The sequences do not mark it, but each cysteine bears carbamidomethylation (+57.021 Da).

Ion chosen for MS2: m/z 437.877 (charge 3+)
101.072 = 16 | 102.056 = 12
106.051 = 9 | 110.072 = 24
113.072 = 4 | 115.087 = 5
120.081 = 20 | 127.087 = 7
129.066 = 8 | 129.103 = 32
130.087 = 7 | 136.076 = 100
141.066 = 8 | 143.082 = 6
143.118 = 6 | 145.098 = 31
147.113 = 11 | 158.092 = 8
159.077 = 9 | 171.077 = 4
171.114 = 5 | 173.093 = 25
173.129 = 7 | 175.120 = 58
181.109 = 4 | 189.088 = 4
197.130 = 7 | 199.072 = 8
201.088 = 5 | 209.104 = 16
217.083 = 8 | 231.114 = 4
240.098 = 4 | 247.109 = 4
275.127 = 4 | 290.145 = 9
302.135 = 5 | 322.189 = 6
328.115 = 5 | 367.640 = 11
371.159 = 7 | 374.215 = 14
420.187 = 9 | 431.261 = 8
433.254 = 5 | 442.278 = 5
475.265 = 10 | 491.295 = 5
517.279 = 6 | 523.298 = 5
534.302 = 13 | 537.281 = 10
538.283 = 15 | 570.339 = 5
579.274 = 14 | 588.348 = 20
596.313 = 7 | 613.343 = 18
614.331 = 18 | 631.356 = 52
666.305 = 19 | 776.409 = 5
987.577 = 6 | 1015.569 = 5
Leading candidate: TAESEYPTK[+43.0058]SR, 90%
Modified residues: carbamylation on K9
Chemical formula: C54H86N16O22
Calculated monoisotopic mass: 1310.6103 Da
Cleavages seen: 6 of 10
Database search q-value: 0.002
Protein match: DNA gyrase subunit A (gyrA, A0A7H8UF28)
Location: 756-766
Protein's organism: Enterobacter cloacae
Ion assignments: {"102.056": "immonium E", "136.076": "immonium Y", "145.098": "a2", "158.092": "y1-NH3", "173.093": "b2", "175.120": "y1", "189.088": "ES-CO internal", "199.072": "ES-H2O internal", "201.088": "AE internal", "217.083": "ES internal", "302.135": "b3", "371.159": "b4-H2O", "433.254": "y3", "517.279": "y4-NH3", "534.302": "y4", "613.343": "y5-H2O", "614.331": "y5-NH3", "631.356": "y5", "776.409": "y6-H2O"}

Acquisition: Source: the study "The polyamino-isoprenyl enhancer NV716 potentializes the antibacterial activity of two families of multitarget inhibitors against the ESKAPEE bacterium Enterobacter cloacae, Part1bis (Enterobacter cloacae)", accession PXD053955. The sample comes from Enterobacter cloacae. Sample details: strain: ATCC 23355; material: cell lysate; extract: streptavidin enrichment of click-labelled proteins. Proteolytic enzyme: trypsin. MS instrument: Q Exactive Plus. Note that fragments of known charge are reported as if singly charged.